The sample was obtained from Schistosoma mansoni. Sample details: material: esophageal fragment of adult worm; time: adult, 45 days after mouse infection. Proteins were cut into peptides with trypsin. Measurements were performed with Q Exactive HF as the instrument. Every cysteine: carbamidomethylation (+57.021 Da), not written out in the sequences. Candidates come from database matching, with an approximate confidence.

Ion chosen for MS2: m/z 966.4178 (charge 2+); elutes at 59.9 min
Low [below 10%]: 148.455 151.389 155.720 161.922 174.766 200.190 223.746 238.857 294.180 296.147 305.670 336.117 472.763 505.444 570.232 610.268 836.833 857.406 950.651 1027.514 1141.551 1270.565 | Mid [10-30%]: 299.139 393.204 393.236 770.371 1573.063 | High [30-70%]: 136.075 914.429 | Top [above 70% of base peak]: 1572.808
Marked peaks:
294.180: y2
770.371: y6
857.406: y7
914.429: y8
1027.514: y9
1141.551: y10
299.139: a2
336.117: internal YDG
136.075: Imm-Y
Top candidate: YYDGYENIGSPYDTFK (confidence 90%)
Mods: none; Chemical formula: C90H118N18O30; Theoretical neutral mass: 1930.8261 Da; Mass error: -2.6 ppm; Cleavages seen: 6 of 15; Observed mass: 1930.821 Da; Residues the ladder does not order: Y1-E6, P11-T14, F15-K16